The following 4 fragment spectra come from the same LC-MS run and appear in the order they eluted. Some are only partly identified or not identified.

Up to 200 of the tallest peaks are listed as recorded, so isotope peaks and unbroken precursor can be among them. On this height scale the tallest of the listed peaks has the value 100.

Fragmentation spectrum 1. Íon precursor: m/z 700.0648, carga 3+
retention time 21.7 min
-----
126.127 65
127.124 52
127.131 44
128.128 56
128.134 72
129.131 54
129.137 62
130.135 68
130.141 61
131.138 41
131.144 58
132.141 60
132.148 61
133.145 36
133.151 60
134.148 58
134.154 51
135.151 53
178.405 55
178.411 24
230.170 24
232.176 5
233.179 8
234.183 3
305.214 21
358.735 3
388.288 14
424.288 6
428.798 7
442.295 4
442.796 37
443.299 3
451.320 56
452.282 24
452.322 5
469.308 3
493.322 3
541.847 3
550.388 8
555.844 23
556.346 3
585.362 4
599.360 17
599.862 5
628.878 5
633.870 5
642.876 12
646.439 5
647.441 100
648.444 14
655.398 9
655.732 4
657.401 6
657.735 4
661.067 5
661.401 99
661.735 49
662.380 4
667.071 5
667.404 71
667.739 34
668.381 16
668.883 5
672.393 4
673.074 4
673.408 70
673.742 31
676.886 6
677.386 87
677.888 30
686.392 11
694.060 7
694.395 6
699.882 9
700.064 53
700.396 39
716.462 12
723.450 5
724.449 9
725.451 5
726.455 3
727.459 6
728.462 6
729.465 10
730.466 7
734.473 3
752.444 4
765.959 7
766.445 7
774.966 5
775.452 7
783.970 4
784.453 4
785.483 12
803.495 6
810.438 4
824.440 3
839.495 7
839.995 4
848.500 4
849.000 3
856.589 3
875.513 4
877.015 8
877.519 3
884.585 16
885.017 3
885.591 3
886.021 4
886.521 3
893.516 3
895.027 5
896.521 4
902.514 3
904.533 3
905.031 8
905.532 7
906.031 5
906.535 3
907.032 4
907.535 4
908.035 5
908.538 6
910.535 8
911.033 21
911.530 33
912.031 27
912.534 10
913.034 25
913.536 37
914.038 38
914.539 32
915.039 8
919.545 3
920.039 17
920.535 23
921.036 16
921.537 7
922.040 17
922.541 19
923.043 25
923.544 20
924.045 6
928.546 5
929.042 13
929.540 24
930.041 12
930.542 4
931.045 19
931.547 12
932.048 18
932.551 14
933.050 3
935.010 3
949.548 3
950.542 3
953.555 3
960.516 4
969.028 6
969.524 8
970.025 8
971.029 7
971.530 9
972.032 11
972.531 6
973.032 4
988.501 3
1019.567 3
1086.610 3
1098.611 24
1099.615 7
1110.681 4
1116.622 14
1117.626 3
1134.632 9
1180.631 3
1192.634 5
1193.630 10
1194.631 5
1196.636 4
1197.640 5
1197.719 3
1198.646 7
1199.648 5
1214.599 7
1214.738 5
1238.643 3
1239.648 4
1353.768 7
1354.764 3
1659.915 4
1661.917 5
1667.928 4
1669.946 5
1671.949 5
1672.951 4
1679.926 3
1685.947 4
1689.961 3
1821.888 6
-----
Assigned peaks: [(126.127, "tag reporter"), (127.124, "tag reporter"), (127.131, "tag reporter"), (128.128, "tag reporter"), (128.134, "tag reporter"), (129.131, "tag reporter"), (129.137, "tag reporter"), (130.135, "tag reporter"), (130.141, "tag reporter"), (131.138, "tag reporter"), (131.144, "tag reporter"), (132.141, "tag reporter"), (132.148, "tag reporter"), (133.145, "tag reporter"), (133.151, "tag reporter"), (134.148, "tag reporter"), (134.154, "tag reporter"), (135.151, "tag reporter"), (305.214, "cleaved tag"), (358.735, "y4-H3PO4++"), (424.288, "a1+"), (442.796, "b2++"), (443.299, "b2++ M+1"), (451.320, "y1+"), (452.282, "b1+"), (452.322, "y1+ M+1"), (550.388, "y2+"), (555.844, "b4++"), (556.346, "b4++ M+1"), (599.360, "b5++"), (599.862, "b5++ M+1"), (633.870, "b6-H2O++"), (642.876, "b6++"), (647.441, "y3+"), (648.444, "y3+ M+1"), (667.404, "precursor-H3PO4+++"), (667.739, "precursor-H3PO4+++ M+1"), (677.386, "b7-H3PO4++"), (677.888, "b7-H3PO4++ M+1"), (694.060, "precursor-H2O+++"), (694.395, "precursor-H2O+++ M+1"), (700.064, "precursor+++"), (700.396, "precursor+++ M+1"), (716.462, "y4-H3PO4+"), (774.966, "y9-H3PO4++"), (775.452, "b9-H3PO4++"), (803.495, "y5-H3PO4+"), (824.440, "b9++"), (856.589, "a2+"), (884.585, "b2+"), (885.591, "b2+ M+1"), (988.501, "y6+"), (1019.567, "y7-H3PO4+"), (1110.681, "b4+"), (1116.622, "y8-H3PO4+"), (1117.626, "y8-H3PO4+ M+1"), (1197.719, "b5+"), (1214.599, "y8+"), (1353.768, "b7-H3PO4+"), (1354.764, "b7-H3PO4+ M+1")]
Best hit: [+304.2071]-FK[+304.2071]PESSS[+79.9663]PVK[+304.2071]
P(correct): 0.50
Other contenders: [+304.2071]-FK[+304.2071]PESS[+79.9663]SPVK[+304.2071], probability 0.45
Same sequence; the site is what is uncertain.

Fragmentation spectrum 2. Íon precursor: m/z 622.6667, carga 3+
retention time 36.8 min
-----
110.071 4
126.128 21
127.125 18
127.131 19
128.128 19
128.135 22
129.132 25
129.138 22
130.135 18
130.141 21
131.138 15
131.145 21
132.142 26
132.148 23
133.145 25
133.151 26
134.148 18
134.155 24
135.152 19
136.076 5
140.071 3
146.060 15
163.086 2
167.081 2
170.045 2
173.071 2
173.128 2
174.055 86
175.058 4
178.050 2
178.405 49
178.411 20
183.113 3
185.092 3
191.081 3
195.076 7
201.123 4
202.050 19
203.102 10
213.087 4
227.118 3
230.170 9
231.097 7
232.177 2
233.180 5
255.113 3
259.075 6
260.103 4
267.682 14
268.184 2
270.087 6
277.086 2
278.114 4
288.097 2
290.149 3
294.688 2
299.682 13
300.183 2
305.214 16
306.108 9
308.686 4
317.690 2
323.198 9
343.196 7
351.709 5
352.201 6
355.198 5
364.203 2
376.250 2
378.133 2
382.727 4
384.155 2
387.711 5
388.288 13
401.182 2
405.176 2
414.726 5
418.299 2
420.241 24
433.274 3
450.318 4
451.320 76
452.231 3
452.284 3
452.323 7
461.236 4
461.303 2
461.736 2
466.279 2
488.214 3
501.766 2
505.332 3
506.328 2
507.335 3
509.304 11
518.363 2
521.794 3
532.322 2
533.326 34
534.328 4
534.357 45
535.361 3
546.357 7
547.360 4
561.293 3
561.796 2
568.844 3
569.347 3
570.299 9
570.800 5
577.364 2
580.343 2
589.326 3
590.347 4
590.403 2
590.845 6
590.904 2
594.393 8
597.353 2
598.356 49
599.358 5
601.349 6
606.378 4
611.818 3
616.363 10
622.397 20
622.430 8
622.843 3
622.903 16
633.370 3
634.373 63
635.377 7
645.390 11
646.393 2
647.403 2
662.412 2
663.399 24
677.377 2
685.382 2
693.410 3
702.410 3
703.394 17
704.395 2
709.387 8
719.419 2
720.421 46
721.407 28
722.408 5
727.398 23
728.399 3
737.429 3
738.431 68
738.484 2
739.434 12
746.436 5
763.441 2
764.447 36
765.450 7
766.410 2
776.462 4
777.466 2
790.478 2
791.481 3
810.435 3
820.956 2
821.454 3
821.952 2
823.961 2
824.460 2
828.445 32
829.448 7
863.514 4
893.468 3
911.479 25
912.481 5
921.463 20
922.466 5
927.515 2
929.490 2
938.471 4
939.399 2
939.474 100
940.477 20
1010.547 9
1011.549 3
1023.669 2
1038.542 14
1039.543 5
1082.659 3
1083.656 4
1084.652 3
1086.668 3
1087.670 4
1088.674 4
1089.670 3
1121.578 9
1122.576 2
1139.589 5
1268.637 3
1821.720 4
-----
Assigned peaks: [(126.128, "tag reporter"), (127.125, "tag reporter"), (127.131, "tag reporter"), (128.128, "tag reporter"), (128.135, "tag reporter"), (129.132, "tag reporter"), (129.138, "tag reporter"), (130.135, "tag reporter"), (130.141, "tag reporter"), (131.138, "tag reporter"), (131.145, "tag reporter"), (132.142, "tag reporter"), (132.148, "tag reporter"), (133.145, "tag reporter"), (133.151, "tag reporter"), (134.148, "tag reporter"), (134.155, "tag reporter"), (135.152, "tag reporter"), (173.128, "int(VT-CO)"), (183.113, "int(VT-H2O)"), (201.123, "int(VT)"), (203.102, "int(TE-CO)"), (213.087, "int(TE-H2O)"), (231.097, "int(TE)"), (259.075, "int(EM[+15.9949]-H2O)"), (267.682, "y2-CH4SO++"), (268.184, "y2-CH4SO++ M+1"), (277.086, "int(EM[+15.9949])"), (278.114, "int(SW[+31.9898]-CO)"), (288.097, "int(SW[+31.9898]-H2O)"), (299.682, "y2++"), (300.183, "y2++ M+1"), (305.214, "cleaved tag"), (306.108, "int(SW[+31.9898])"), (355.198, "y3-H2O++"), (364.203, "y3++"), (378.133, "int(TEM[+15.9949])"), (382.727, "y4-CH4SO++"), (405.176, "int(SW[+31.9898]V)"), (414.726, "y4++"), (420.241, "b1+"), (451.320, "y1+"), (452.323, "y1+ M+1"), (505.332, "a2+"), (533.326, "b2+"), (534.328, "b2+ M+1"), (534.357, "y2-CH4SO+"), (535.361, "y2-CH4SO+ M+1"), (580.343, "y2-H2O+"), (598.356, "y2+"), (599.358, "y2+ M+1"), (606.378, "a3+"), (616.363, "b3-H2O+"), (634.373, "b3+"), (635.377, "b3+ M+1"), (663.399, "y3-CH4SO+"), (693.410, "a4+"), (703.394, "b4-H2O+"), (704.395, "b4-H2O+ M+1"), (709.387, "y3-H2O+"), (721.407, "b4+"), (722.408, "b4+ M+1"), (727.398, "y3+"), (728.399, "y3+ M+1"), (764.447, "y4-CH4SO+"), (765.450, "y4-CH4SO+ M+1"), (810.435, "y4-H2O+"), (828.445, "y4+"), (829.448, "y4+ M+1"), (863.514, "y5-CH4SO+"), (911.479, "a5+"), (912.481, "a5+ M+1"), (921.463, "b5-H2O+"), (922.466, "b5-H2O+ M+1"), (927.515, "y5+"), (939.474, "b5+"), (940.477, "b5+ M+1"), (1010.547, "a6+"), (1011.549, "a6+ M+1"), (1038.542, "b6+"), (1039.543, "b6+ M+1"), (1121.578, "b7-H2O+"), (1122.576, "b7-H2O+ M+1"), (1139.589, "b7+"), (1268.637, "b8+")]
Best hit: [+304.2071]-DLTSW[+31.9898]VTEM[+15.9949]K[+304.2071]
P(correct): 0.90

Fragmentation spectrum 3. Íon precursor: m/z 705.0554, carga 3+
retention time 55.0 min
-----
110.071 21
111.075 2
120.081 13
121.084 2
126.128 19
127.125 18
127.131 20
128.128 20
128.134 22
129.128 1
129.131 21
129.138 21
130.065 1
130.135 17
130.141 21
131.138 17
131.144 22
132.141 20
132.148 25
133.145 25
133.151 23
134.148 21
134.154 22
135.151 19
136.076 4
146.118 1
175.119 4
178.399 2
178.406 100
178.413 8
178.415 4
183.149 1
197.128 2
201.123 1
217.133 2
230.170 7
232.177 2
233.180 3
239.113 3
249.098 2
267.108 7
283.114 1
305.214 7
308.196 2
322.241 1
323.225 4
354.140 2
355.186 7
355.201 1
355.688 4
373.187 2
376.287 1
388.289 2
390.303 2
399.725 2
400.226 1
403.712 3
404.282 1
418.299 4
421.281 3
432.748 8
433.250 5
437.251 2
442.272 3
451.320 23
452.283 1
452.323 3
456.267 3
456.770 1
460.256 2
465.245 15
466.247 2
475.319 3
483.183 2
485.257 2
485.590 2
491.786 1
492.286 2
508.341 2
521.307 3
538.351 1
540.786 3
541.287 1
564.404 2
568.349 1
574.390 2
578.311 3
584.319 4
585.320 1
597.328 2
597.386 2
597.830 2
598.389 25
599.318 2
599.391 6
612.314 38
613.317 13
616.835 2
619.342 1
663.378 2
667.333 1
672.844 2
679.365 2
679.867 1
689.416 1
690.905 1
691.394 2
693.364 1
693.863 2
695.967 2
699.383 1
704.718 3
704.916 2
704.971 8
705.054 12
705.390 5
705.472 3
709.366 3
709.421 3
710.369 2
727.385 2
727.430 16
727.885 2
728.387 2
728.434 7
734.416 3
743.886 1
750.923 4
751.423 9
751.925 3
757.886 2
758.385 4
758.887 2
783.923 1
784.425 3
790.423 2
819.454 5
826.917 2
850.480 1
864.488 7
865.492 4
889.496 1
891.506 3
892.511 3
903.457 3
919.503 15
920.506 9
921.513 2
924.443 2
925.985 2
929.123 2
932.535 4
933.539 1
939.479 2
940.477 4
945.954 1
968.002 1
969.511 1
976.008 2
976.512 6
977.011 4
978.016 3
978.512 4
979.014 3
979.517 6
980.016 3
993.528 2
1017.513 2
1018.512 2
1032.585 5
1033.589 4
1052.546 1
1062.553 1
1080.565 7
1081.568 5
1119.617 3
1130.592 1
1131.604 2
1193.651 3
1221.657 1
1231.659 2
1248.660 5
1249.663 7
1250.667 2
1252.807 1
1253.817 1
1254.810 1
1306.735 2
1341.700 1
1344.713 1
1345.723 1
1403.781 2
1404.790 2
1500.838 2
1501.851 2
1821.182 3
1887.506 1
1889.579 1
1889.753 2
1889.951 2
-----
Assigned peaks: [(110.071, "immonium H"), (111.075, "immonium H M+1"), (120.081, "immonium F"), (121.084, "immonium F M+1"), (126.128, "tag reporter"), (127.125, "tag reporter"), (127.131, "tag reporter"), (128.128, "tag reporter"), (128.134, "tag reporter"), (129.128, "tag reporter"), (129.131, "tag reporter"), (129.138, "tag reporter"), (130.135, "tag reporter"), (130.141, "tag reporter"), (131.138, "tag reporter"), (131.144, "tag reporter"), (132.141, "tag reporter"), (132.148, "tag reporter"), (133.145, "tag reporter"), (133.151, "tag reporter"), (134.148, "tag reporter"), (134.154, "tag reporter"), (135.151, "tag reporter"), (201.123, "int(IS)"), (239.113, "int(EH-CO)"), (249.098, "int(EH-H2O)"), (267.108, "int(EH)"), (305.214, "cleaved tag"), (308.196, "int(PPL)"), (354.140, "int(SEH)"), (421.281, "int(PPLI)"), (432.748, "y4++"), (433.250, "y4++ M+1"), (437.251, "a1+"), (451.320, "y1+"), (452.323, "y1+ M+1"), (465.245, "b1+"), (466.247, "b1+ M+1"), (483.183, "int(SEHE)"), (540.786, "y6++"), (541.287, "y6++ M+1"), (584.319, "a2+"), (585.320, "a2+ M+1"), (597.328, "y7++"), (597.830, "y7++ M+1"), (598.389, "y2+"), (599.391, "y2+ M+1"), (612.314, "b2+"), (613.317, "b2+ M+1"), (693.364, "b9++"), (693.863, "b9++ M+1"), (704.718, "precursor+++"), (705.054, "precursor+++ M+1"), (705.390, "precursor+++ M+2"), (709.366, "b3+"), (709.421, "y3-H2O+"), (710.369, "b3+ M+1"), (727.430, "y3+"), (728.434, "y3+ M+1"), (750.923, "y10++"), (751.423, "y10++ M+1"), (751.925, "y10++ M+2"), (757.886, "b10++"), (758.385, "b10++ M+1"), (758.887, "b10++ M+2"), (864.488, "y4+"), (865.492, "y4+ M+1"), (891.506, "a5+"), (892.511, "a5+ M+1"), (919.503, "b5+"), (920.506, "b5+ M+1"), (921.513, "b5+ M+2"), (976.512, "y5-NH3+"), (993.528, "y5+"), (1032.585, "b6+"), (1033.589, "b6+ M+1"), (1062.553, "y6-H2O+"), (1080.565, "y6+"), (1081.568, "y6+ M+1"), (1119.617, "b7+"), (1193.651, "y7+"), (1248.660, "b8+"), (1249.663, "b8+ M+1"), (1250.667, "b8+ M+2"), (1306.735, "y8+"), (1403.781, "y9+"), (1404.790, "y9+ M+1"), (1500.838, "y10+"), (1501.851, "y10+ M+1")]
Best hit: [+304.2071]-C[+57.0215]FPPLISEHEFK[+304.2071] as its M+1 isotope
P(correct): 0.99

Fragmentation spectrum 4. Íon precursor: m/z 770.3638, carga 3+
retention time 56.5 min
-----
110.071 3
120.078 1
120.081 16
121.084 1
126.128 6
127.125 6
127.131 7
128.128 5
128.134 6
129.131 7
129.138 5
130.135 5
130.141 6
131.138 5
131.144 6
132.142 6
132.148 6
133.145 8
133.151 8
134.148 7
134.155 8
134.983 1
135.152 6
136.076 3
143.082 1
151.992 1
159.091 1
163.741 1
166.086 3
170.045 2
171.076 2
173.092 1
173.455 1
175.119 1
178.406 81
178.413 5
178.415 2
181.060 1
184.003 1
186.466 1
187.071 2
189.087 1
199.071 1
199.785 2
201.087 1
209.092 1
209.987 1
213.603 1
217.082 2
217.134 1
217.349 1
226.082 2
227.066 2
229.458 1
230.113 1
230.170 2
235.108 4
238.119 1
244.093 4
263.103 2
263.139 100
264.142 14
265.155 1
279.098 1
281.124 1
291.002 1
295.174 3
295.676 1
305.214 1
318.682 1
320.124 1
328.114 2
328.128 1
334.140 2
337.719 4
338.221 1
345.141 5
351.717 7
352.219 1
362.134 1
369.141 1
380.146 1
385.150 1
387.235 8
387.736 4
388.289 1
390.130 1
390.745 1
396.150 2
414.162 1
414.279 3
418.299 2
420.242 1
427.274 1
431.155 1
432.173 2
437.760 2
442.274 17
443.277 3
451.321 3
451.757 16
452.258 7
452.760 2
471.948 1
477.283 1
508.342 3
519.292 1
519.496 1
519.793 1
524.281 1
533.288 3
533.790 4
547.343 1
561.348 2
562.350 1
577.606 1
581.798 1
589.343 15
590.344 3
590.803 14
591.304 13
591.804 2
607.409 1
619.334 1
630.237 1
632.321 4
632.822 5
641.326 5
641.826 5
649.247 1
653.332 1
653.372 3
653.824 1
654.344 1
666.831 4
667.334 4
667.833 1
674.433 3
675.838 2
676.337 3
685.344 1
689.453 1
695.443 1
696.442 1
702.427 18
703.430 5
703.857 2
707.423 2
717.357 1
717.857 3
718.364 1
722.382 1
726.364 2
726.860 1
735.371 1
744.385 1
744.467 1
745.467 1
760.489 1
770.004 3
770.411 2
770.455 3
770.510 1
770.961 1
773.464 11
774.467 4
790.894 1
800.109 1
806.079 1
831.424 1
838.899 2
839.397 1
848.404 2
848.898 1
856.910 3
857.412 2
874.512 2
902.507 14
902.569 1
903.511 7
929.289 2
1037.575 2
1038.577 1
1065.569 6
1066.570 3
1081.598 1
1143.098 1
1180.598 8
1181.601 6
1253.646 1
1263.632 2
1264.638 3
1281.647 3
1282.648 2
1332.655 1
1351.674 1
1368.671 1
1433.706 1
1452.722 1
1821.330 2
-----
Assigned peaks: [(110.071, "immonium H"), (120.081, "immonium F"), (121.084, "immonium F M+1"), (126.128, "tag reporter"), (127.125, "tag reporter"), (127.131, "tag reporter"), (128.128, "tag reporter"), (128.134, "tag reporter"), (129.131, "tag reporter"), (129.138, "tag reporter"), (130.135, "tag reporter"), (130.141, "tag reporter"), (131.138, "tag reporter"), (131.144, "tag reporter"), (132.142, "tag reporter"), (132.148, "tag reporter"), (133.145, "tag reporter"), (133.151, "tag reporter"), (134.148, "tag reporter"), (134.155, "tag reporter"), (135.152, "tag reporter"), (136.076, "immonium Y"), (166.086, "y1+"), (171.076, "int(TS-H2O)"), (173.092, "int(AE-CO)"), (187.071, "int(GE)"), (189.087, "int(TS)"), (199.071, "int(DT-H2O)"), (201.087, "int(AE)"), (217.082, "int(DT)"), (230.113, "int(TQ)"), (235.108, "int(DF-CO)"), (244.093, "int(QD)"), (263.103, "int(DF)"), (263.139, "y2+"), (264.142, "y2+ M+1"), (279.098, "int(YD)"), (295.174, "b2++"), (295.676, "b2++ M+1"), (305.214, "cleaved tag"), (320.124, "int(DFG)"), (334.140, "int(FGE)"), (345.141, "int(TQD)"), (351.717, "b3++"), (352.219, "b3++ M+1"), (362.134, "int(YDT-H2O)"), (380.146, "int(YDT)"), (387.235, "b4++"), (387.736, "b4++ M+1"), (414.279, "a1+"), (432.173, "int(STQD)"), (442.274, "b1+"), (443.277, "b1+ M+1"), (451.757, "b5++"), (452.258, "b5++ M+1"), (452.760, "b5++ M+2"), (524.281, "b6-H2O++"), (533.288, "b6++"), (533.790, "b6++ M+1"), (561.348, "a2+"), (562.350, "a2+ M+1"), (581.798, "b7-H2O++"), (589.343, "b2+"), (590.344, "b2+ M+1"), (590.803, "b7++"), (591.304, "b7++ M+1"), (591.804, "b7++ M+2"), (632.321, "b8-H2O++"), (632.822, "b8-H2O++ M+1"), (641.326, "b8++"), (641.826, "b8++ M+1"), (674.433, "a3+"), (675.838, "b9-H2O++"), (676.337, "b9-H2O++ M+1"), (702.427, "b3+"), (703.430, "b3+ M+1"), (726.364, "b10-H2O++"), (726.860, "b10-H2O++ M+1"), (735.371, "b10++"), (745.467, "a4+"), (773.464, "b4+"), (774.467, "b4+ M+1"), (856.910, "b12++"), (857.412, "b12++ M+1"), (874.512, "a5+"), (902.507, "b5+"), (903.511, "b5+ M+1"), (1037.575, "a6+"), (1038.577, "a6+ M+1"), (1065.569, "b6+"), (1066.570, "b6+ M+1"), (1180.598, "b7+"), (1181.601, "b7+ M+1"), (1253.646, "a8+"), (1263.632, "b8-H2O+"), (1264.638, "b8-H2O+ M+1"), (1281.647, "b8+"), (1282.648, "b8+ M+1"), (1368.671, "b9+")]
Best hit: [+304.2071]-HFIAEYDTSTQDFGEPF as its M+1 isotope
P(correct): 0.99

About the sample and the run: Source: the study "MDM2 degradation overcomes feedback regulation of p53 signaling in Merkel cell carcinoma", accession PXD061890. The sample was sourced from Homo sapiens. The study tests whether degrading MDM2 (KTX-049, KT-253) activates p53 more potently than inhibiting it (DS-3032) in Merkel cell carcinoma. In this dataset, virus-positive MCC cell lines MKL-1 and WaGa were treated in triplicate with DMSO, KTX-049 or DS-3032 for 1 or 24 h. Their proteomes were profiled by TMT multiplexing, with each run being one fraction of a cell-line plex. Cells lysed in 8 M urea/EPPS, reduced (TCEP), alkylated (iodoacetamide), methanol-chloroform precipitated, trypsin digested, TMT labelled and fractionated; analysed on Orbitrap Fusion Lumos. Digestion enzyme: trypsin. Acquisition: HCD on Orbitrap Fusion Lumos.